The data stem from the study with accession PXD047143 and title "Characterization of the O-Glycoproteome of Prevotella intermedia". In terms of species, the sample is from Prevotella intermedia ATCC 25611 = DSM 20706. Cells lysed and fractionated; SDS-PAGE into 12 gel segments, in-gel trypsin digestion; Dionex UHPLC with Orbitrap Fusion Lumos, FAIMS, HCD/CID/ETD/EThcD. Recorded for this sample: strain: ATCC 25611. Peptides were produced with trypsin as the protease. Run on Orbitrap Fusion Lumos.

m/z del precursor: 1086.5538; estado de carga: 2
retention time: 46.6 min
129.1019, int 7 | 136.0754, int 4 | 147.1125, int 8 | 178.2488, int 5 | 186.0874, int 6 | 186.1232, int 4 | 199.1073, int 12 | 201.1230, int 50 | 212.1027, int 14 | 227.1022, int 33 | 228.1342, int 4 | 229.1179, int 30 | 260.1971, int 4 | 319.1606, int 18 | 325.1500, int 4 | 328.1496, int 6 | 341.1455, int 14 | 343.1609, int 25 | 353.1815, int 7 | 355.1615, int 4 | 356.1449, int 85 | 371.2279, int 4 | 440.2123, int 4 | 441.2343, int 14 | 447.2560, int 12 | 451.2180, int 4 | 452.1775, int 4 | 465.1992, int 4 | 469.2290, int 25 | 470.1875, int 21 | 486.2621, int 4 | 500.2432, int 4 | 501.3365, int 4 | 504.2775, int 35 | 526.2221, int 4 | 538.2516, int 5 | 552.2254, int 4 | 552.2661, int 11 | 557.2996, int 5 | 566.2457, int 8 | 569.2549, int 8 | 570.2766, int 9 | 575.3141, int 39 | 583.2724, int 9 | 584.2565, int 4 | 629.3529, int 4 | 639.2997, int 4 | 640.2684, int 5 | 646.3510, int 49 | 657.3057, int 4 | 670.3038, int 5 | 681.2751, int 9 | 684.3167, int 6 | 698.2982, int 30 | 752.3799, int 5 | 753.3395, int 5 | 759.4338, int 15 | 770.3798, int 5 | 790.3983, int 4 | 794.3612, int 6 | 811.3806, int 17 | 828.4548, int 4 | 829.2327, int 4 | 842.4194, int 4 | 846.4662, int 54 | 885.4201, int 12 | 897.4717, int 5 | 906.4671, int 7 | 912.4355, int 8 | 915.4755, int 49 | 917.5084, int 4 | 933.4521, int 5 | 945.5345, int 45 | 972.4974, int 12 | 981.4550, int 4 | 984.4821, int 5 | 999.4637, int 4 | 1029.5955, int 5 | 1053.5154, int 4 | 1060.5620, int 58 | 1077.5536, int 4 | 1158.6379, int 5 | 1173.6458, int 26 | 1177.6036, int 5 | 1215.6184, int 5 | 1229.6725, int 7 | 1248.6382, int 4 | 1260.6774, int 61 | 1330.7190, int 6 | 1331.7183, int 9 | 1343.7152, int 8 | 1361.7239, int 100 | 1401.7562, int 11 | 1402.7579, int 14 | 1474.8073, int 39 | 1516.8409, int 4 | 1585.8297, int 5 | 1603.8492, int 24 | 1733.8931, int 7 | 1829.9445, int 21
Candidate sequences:
1. DINPEEITSLDVSIAAGKGDK [99%]
Chemical formula: C92H154N24O36; Monoisotopic mass: 2171.0958 Da; Intensity explained: 81%; Bond coverage: 18 of 20; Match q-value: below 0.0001
Ion assignments: 1361.72 (y14) | 356.14 (internal PEE) | 1260.68 (y13) | 1060.56 (y11) | 846.47 (y9) | 201.12 (a2) | 646.35 (y7) | 915.48 (y18²⁺) | 945.53 (y10) | 1474.81 (y15) | 575.31 (y6) | 504.28 (y5) | 227.10 (internal PE) | 229.12 (b2) | 698.30 (b6) | 1173.65 (y12) | 469.23 (internal PEEI) | 343.16 (b3) | 1603.85 (y16) | 470.19 (internal NPEE) | 1829.94 (y18) | 319.16 (y3) | 811.38 (b7) | 759.43 (y8) | 212.10 (internal NP) | 341.15 (internal NPE) | 447.26 (y4) | 972.50 (y19²⁺) | 199.11 (internal PE-CO) | 570.28 (internal PEEIT) | 681.28 (b6-NH3) | 569.25 (b5) | 147.11 (y1) | 1343.72 (y14-H2O) | 912.44 (b8) | 906.47 (y18-H2O²⁺) | 129.10 (y1-H2O) | 794.36 (b7-NH3) | 670.30 (a6) | 1585.83 (y16-H2O) | 557.30 (y6-H2O) | 228.13 (internal IN) | 486.26 (y5-H2O) | 325.15 (b3-H2O) | 440.21 (b4) | 657.31 (internal PEEITS) | 1077.55 (p-H2O²⁺) | 828.45 (y9-H2O) | 552.23 (b5-NH3) | 186.12 (internal GK) | 999.46 (b9) | 371.23 (internal VSIA) | 981.46 (b9-H2O)